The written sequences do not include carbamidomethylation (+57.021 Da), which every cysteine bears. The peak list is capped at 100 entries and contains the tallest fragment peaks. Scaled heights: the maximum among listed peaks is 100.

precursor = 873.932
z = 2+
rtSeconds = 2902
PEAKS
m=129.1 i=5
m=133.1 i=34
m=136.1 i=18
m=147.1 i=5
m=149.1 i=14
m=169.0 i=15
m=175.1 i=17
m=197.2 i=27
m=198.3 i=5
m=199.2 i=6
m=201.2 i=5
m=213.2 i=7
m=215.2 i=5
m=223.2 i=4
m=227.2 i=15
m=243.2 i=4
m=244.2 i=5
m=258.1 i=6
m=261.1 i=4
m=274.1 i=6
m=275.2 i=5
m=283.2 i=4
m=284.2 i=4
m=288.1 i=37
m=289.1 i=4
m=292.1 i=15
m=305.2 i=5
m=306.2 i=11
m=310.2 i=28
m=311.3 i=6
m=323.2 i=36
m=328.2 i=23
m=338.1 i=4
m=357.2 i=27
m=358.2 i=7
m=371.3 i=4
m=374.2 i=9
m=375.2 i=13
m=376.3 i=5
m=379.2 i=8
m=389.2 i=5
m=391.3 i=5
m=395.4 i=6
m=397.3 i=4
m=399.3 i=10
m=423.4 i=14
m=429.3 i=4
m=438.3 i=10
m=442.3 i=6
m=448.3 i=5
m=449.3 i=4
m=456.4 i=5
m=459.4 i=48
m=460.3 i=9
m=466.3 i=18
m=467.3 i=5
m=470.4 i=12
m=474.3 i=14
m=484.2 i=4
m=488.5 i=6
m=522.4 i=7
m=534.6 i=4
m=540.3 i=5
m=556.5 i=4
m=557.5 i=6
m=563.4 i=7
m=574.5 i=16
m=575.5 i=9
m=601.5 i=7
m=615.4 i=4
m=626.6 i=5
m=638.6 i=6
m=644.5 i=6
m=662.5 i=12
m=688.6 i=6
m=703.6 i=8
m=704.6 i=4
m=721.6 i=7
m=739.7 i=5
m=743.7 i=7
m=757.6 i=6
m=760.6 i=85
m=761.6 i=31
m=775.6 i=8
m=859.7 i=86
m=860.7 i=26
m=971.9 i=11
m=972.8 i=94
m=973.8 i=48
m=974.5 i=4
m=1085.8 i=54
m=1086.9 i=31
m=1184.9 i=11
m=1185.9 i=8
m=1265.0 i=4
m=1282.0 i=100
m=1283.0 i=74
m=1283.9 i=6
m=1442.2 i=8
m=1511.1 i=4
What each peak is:
- 459.4: y(4)
- 574.5: y(5)
- 703.6: y(6)
- 760.6: y(7)
- 859.7: y(8)
- 972.8: y(9)
- 1085.8: y(10)
- 1184.9: y(11)
- 1282.0: y(12)
- 721.6: y(13)++
- 306.2: b(3)
- 466.3: b(4)
- 563.4: b(5)
- 662.5: b(6)
- 775.6: b(7)
- 556.5: y(5)-H2O
- 557.5: y(5)-NH3
- 743.7: y(7)-NH3
- 1265.0: y(12)-NH3
- 288.1: b(3)-H2O
- 448.3: b(4)-H2O
- 644.5: b(6)-H2O
- 757.6: b(7)-H2O
- 438.3: a(4)
- 175.1: b(2) or y(1)
- 460.3: y(4) M+1
- 467.3: b(4) M+1
- 704.6: y(6) M+1
- 761.6: y(7) M+1
- 860.7: y(8) M+1
- 973.8: y(9) M+1
- 1086.9: y(10) M+1
- 1185.9: y(11) M+1
- 1283.0: y(12) M+1
Match: SSMCPVIIVGEDGQVR - 0.99
Chemical formula: C72H123N21O25S2 | Calculated mass: 1745.8440 Da | Bonds covered: 10 of 15 | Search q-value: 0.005 | Precursor neutral mass: 1745.849 Da | Peptide ends: one end was not made by the enzyme | Order taken from the database: S1-M3, G13-R16

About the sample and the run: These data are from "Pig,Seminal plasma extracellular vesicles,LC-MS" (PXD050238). Species sampled: Sus scrofa domesticus. Conditions of this sample: strain: Yorkshire; material: seminal plasma extracellular vesicles; extract: ultracentrifugation-isolated vesicles, urea lysis, FASP trypsin digest. The peptides result from digestion with trypsin. Measured on Orbitrap Fusion (HCD). Fragments were measured at unit resolution, so match them within 0.5 m/z.